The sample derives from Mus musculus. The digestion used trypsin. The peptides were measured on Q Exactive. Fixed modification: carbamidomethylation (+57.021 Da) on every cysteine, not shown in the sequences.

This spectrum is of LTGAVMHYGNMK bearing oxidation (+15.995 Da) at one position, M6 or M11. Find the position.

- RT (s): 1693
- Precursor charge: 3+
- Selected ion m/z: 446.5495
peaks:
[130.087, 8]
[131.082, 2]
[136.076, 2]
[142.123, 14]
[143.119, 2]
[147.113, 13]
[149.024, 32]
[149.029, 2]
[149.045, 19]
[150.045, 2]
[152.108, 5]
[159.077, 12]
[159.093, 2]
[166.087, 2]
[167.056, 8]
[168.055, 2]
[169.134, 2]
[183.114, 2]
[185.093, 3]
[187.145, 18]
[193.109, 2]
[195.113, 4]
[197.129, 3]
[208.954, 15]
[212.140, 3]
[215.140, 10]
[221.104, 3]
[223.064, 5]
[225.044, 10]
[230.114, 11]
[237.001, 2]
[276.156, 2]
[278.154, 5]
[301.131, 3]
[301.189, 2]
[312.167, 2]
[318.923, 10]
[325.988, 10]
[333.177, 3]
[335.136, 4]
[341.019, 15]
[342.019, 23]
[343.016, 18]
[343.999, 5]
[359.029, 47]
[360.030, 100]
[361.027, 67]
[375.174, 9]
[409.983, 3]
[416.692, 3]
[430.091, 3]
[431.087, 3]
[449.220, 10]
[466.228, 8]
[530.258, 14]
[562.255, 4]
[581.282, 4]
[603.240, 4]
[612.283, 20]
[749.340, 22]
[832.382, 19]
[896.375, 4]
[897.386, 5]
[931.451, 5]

Compatible with y4 at 449.220, y5 at 612.283 and y6 at 749.340: M6. Not compatible: M11. Localized to M6: LTGAVM(+15.99)HYGNMK.

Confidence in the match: 99%
Fragment ions:
130.087	y1-NH3
136.076	Y immonium
147.113	y1
187.145	a2
197.129	b2-H2O
215.140	b2
278.154	y2
375.174	y6++
449.220	y4
530.258	y10-CH4SO++
562.255	y10++
612.283	y5
749.340	y6
832.382	y7-CH4SO
896.375	y7
931.451	y8-CH4SO